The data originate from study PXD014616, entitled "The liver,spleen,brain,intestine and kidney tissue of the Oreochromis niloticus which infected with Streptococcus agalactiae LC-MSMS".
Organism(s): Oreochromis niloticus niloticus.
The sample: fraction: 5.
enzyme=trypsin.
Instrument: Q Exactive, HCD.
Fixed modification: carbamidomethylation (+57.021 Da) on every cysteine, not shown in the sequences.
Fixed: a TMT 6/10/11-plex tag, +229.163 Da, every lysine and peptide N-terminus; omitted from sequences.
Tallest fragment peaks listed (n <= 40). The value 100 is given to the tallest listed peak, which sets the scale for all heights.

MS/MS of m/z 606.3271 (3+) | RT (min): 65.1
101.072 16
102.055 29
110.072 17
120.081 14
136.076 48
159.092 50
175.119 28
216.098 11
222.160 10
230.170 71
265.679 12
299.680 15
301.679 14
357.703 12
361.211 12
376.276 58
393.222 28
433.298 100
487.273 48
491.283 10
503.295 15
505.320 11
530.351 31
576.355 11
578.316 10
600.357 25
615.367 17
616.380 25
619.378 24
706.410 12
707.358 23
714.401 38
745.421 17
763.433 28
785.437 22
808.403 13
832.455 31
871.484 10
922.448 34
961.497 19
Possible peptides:
1) EQLNAAESELNTLR, 99%
Mods: only the fixed ones; Formula: C73[13C]4H130N21[15N]O28; Calculated monoisotopic mass: 1815.9529 Da; Precursor error: +3.6 ppm; Bonds covered: 10 of 13; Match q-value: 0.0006; Organism: Oreochromis niloticus; Precursor neutral mass: 1815.959 Da; Stretches of unproven order: E1-Q2, N11-L13
Fragment annotation:
mz,ion
230.170,cleaved tag
487.273,b2
714.401,b4
832.455,y7
102.055,E immonium
175.119,y1
616.380,y5
600.357,b3
785.437,b5
961.497,y8
745.421,y6
101.072,Q immonium
503.295,y4